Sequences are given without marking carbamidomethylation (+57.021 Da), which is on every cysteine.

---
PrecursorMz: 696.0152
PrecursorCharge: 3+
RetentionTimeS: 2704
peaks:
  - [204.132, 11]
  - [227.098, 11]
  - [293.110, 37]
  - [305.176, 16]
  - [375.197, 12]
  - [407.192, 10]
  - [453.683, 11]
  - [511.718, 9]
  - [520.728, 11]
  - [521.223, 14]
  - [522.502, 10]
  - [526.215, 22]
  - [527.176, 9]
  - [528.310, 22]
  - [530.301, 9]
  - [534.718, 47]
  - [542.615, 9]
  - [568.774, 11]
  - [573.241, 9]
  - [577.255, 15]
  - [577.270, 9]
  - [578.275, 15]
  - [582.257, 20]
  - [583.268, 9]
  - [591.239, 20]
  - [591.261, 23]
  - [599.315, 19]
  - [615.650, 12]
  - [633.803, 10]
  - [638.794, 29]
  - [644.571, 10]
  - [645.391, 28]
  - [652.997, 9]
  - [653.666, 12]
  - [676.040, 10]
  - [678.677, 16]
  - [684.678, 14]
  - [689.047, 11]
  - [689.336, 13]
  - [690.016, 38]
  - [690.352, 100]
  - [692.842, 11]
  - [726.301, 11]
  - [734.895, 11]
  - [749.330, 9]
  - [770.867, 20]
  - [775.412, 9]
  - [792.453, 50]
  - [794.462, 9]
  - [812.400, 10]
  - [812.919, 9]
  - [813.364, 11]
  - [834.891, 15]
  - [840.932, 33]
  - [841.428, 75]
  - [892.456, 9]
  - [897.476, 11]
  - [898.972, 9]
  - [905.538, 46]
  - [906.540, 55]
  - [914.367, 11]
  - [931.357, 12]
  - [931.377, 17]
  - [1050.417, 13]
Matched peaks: [(204.13, "y2 +GK"), (305.18, "y3 +T"), (645.39, "y6 +VQI"), (792.45, "y7 +F"), (905.54, "y8 +L"), (840.93, "y15^2"), (897.48, "y16^2 +L"), (293.11, "b2 +EY"), (931.38, "b8"), (534.72, "b9^2 +H"), (591.26, "b10^2 +L"), (770.87, "b13^2 +LFV"), (834.89, "b14^2 +Q"), (528.31, "y5-H2O"), (582.26, "b5-H2O"), (1050.42, "b9-H2O"), (638.79, "b11-H2O^2"), (690.02, "p-H2O^3"), (375.20, "internal FVQ")]
Possible sequences:
1. EYLGHESDHLLFVQITGK - confident, 99%
Modified residues: none; Molecular formula: C95H144N24O29; Theoretical neutral mass: 2085.0531 Da; Precursor error: -14.0 ppm; Explained intensity: 41%; Cleavages seen: 11 of 17

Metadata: Sample conditions: organism: Macaca fascicularis; material: sperm. Digestion protease: trypsin. Analysis was carried out on timsTOF Pro.